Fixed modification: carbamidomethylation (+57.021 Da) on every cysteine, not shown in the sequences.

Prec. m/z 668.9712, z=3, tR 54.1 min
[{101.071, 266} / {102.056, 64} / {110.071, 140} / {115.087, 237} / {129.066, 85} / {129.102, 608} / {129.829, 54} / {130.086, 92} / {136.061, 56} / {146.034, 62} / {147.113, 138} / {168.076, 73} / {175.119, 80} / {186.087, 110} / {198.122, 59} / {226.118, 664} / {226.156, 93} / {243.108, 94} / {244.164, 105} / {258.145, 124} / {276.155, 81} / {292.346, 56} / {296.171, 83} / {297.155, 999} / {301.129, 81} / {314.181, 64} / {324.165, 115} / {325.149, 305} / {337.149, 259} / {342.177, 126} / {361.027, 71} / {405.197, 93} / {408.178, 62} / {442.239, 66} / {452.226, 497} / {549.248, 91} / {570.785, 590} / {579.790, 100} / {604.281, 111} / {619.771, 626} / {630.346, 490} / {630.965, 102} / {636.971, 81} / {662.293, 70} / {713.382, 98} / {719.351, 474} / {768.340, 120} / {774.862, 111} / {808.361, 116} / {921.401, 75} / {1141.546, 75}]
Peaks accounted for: {"a1": 101.071, "imm E": 102.056, "y1-H2O": 129.102, "y1-NH3": 130.086, "y1": 147.113, "b2-H2O": 168.076, "b2": 186.087, "b3": 243.108, "y2-H2O": 258.145, "y2": 276.155, "internal PQA": 297.155, "a4": 314.181, "b4-H2O": 324.165, "b4-NH3": 325.149, "b4": 342.177, "y3": 405.197, "b5-H2O": 452.226, "y5": 630.346, "y6-H3PO4": 713.382, "y14-H3PO4²⁺": 719.351, "y14²⁺": 768.340, "b10-NH3": 921.401, "y11-H3PO4": 1141.546}
Shortlist:
1. QGGVQPQAGDGAQT[Phospho]PKEEK: near certain
Modified residues: phosphorylation on T14 | Formula: C79H130N25O34P | Monoisotopic mass: 2003.8950 Da | Precursor error: -1.6 ppm | Backbone bonds with an ion: 8 of 18 | Precursor neutral mass: 2003.892 Da | Residues the ladder does not order: Q1-G2, P6-T14, P15-K16

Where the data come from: Derived from Homo sapiens. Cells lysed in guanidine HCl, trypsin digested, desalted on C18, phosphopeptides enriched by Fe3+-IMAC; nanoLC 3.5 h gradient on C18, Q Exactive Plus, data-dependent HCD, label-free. The sample: health: multiple myeloma; strain: AMO-1; extract: phosphopeptide enrichment (Fe3+-IMAC). The proteins had been digested by trypsin. Spectra were acquired by HCD fragmentation; the instrument was Q Exactive Plus.